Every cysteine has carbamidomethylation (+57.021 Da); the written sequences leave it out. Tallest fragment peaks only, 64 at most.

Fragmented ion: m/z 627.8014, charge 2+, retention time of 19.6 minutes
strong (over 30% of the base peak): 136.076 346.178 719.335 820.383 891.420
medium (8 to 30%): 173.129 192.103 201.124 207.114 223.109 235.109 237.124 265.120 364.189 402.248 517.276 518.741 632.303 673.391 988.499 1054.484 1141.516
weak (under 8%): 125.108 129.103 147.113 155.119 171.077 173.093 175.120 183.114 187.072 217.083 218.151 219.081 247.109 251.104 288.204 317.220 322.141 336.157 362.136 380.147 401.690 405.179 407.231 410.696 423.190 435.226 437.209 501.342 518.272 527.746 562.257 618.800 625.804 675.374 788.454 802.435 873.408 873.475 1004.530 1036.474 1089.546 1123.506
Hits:
* LSYATSDDNIR - good, 90%
* LSYATSDDNLR - speculative, 10%
Mass alone cannot separate the I and L versions.
Mods: none | Molecular formula: C52H83N15O21 | Precursor mass error: -0.4 ppm | Cleavages seen: 10 of 10 | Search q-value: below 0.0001 | Stretches of unproven order: none
Labelled peaks, assuming the first:
136.076 → immonium Y
173.093 → internal-AT
173.129 → a2
175.120 → y1
183.114 → b2-H2O
201.124 → b2
207.114 → internal-YA-CO
223.109 → internal-SY-CO
235.109 → internal-YA
251.104 → internal-SY
288.204 → y2
322.141 → internal-SYA
336.157 → internal-YAT
346.178 → b3-H2O
364.189 → b3
401.690 → y7-H2O 2+
402.248 → y3
407.231 → a4
410.696 → y7 2+
423.190 → internal-SYAT
435.226 → b4
437.209 → y8-H2O 2+
517.276 → y4
518.741 → y9-H2O 2+
527.746 → y9 2+
562.257 → y10-H2O 2+
618.800 → parent-H2O 2+
632.303 → y5
719.335 → y6
820.383 → y7
873.408 → y8-H2O
891.420 → y8
1036.474 → y9-H2O
1054.484 → y9
1123.506 → y10-H2O
1141.516 → y10

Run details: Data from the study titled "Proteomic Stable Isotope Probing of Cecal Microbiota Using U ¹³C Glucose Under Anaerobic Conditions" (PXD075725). Recorded for this sample: organism: mouse cecal microbiota; treatment: 100% U-13C glucose labelling; medium: deoxygenated M9 medium with 0.3 g/L sodium thioglycolate; setting: anaerobic incubation. Peptides were produced with trypsin as the protease. How were the spectra acquired? On Orbitrap Fusion Lumos, using HCD.